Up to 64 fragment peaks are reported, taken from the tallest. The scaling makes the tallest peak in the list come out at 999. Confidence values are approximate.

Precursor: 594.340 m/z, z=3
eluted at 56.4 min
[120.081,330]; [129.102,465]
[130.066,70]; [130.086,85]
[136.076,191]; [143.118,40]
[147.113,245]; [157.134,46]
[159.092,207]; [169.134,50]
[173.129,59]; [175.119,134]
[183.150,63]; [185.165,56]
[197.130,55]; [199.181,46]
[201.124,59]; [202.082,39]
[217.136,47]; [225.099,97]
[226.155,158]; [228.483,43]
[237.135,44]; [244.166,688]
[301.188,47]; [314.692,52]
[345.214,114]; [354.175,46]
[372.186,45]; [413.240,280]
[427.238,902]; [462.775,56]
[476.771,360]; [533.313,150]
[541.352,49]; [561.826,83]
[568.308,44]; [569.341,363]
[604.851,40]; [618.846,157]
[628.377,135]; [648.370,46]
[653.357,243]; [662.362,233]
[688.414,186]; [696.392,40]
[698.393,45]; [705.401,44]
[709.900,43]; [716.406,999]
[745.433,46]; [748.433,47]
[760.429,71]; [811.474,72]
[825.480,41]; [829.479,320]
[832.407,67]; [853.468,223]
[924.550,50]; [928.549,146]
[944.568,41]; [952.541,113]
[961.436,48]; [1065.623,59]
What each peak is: 120.08 -> immonium F, 129.10 -> y1-H2O, 130.09 -> y1-NH3, 147.11 -> y1, 173.13 -> internal-SL-CO, 201.12 -> internal-SL, 202.08 -> internal-NS, 226.16 -> y2-H2O, 237.14 -> internal-HV, 244.17 -> y2, 345.21 -> y3, 372.19 -> internal-IGNS, 413.24 -> internal-GIIE, 427.24 -> b7 2+, 476.77 -> b8 2+, 533.31 -> b9 2+, 561.83 -> b10 2+, 569.34 -> b5, 618.85 -> b11 2+, 653.36 -> b12-H2O 2+, 662.36 -> b12 2+, 688.41 -> a6, 698.39 -> b6-H2O, 709.90 -> b13-H2O 2+, 716.41 -> b6, 760.43 -> b14-H2O 2+, 811.47 -> y8-H2O, 825.48 -> a7, 829.48 -> y8, 853.47 -> b7, 928.55 -> y9, 952.54 -> b8, 1065.62 -> b9
Best match: RGIIEFHVIGNSLTPK, probability 0.99
Mods: none | Monoisotopic mass: 1779.9996 Da | Matched intensity: 78% | Cleavages seen: 11 of 15 | From protein: Histone acetyltransferase KAT2A (KAT2A, Q92830) | Taxon: Homo sapiens | Order not shown by the fragments: R1-E5

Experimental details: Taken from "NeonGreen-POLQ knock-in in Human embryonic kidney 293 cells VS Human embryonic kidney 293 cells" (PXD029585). This one is from Homo sapiens. Conditions of this sample: strain: HEK-293T; material: nuclear extract; extract: mNeonGreen-Trap immunoprecipitation. Peptides were generated by digestion with trypsin. Fragmentation was carried out by HCD, with Orbitrap Exploris 480 as the instrument.